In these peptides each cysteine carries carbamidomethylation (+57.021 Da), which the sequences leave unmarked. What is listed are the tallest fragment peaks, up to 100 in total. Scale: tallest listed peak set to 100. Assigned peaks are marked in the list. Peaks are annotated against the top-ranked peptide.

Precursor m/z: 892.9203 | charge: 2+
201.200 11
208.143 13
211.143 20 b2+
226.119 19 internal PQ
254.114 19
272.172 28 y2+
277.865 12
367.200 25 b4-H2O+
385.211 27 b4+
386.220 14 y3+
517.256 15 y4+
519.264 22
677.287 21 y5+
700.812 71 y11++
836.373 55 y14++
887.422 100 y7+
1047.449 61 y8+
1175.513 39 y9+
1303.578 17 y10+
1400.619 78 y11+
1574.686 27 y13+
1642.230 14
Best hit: IPSSPQQCPLCMNPR [almost certain, 99%]
Modifications: only the fixed ones | Elemental formula: C73H121N23O23S3 | Monoisotopic mass: 1783.8168 Da | Mass error: +5.2 ppm | Explained intensity: 87% | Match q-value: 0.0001 | Protein: Immunoglobulin superfamily member 10 (Igsf10, Q3V1M1) | Observed mass: 1783.826 Da | Order taken from the database: P9-L10, P14-R15

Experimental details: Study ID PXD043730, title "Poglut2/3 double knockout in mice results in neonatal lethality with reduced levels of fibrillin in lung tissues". Organism(s): Mus musculus. The digesting enzyme was trypsin. Fragmentation: HCD; instrument: Q Exactive.